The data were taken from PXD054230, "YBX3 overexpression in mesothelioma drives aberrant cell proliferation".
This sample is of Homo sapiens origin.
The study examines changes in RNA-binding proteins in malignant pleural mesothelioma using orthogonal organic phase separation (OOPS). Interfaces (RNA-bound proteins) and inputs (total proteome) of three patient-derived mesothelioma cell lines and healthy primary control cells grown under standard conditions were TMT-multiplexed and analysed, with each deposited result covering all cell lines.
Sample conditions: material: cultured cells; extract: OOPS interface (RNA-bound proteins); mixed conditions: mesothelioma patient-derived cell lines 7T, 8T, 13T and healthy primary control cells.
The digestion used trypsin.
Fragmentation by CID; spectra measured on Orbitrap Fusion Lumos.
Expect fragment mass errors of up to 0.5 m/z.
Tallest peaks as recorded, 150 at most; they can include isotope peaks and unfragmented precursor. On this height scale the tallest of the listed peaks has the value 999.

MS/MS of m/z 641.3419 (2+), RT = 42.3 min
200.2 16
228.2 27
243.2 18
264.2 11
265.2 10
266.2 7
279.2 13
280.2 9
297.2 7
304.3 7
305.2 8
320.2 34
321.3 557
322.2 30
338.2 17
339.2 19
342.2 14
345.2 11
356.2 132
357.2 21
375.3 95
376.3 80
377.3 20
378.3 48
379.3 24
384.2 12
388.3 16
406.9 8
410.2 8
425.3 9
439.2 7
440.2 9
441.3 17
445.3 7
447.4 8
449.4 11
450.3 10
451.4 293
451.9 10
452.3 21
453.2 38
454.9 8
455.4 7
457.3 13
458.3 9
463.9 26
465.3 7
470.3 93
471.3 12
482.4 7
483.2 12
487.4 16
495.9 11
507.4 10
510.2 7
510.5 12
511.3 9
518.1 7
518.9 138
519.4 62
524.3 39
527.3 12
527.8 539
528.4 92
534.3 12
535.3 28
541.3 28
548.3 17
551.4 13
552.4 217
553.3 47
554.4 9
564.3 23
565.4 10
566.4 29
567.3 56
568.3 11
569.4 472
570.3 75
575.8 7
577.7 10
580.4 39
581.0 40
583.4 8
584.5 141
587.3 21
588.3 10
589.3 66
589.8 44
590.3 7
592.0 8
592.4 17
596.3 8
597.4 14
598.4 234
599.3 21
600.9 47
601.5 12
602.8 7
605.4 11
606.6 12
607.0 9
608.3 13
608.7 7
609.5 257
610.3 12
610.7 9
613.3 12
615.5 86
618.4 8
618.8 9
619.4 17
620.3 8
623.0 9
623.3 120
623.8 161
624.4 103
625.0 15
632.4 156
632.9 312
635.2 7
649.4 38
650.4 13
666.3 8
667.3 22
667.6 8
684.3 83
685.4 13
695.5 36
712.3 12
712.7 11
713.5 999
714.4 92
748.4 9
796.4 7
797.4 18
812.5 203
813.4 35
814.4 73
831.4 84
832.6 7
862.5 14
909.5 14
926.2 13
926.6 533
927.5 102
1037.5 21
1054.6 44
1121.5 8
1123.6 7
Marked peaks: y_1 +K[TMTpro] = 451.4 | y_2 +M[Oxidation] = 598.4 | y_3 +D = 713.5 | y_4 +V = 812.5 | y_5 +N = 926.6 | y_5²⁺ = 463.9 | y_6 +Q = 1054.6 | y_6²⁺ = 527.8 | y_7²⁺ +L = 584.5 | b_2 +NL = 228.2 | b_3 +Q = 356.2 | b_4 +N = 470.3 | b_5 +V = 569.4 | b_6 +D = 684.3 | b_7 +M[Oxidation] = 831.4 | y_2-H2O = 580.4 | y_3-H2O = 695.5 | y_6-NH3 = 1037.5 | y_6-H2O²⁺ = 518.9 | b_4-NH3 = 453.2 | b_5-NH3 = 552.4 | b_6-NH3 = 667.3 | b_7-NH3 = 814.4 | a_5 = 541.3 | precursor-H2O²⁺ = 632.4 | b_3+i = 357.2 | b_4+i = 471.3 | b_5-NH3+i = 553.3 | b_5+i = 570.3 | y_2+i = 599.3 | b_6+i = 685.4 | y_3+i = 714.4 | y_5+i = 927.5
Peptide call: NLQNVDM[Oxidation]K[TMTpro], 99%
Chemical formula: C47[13C]7H93N13[15N]2O18S | Precursor mass error: -2.1 ppm | Share of listed intensity explained: 59% | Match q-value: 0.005 | Protein match: CD44 antigen (CD44, P16070) | Protein positions: 732-739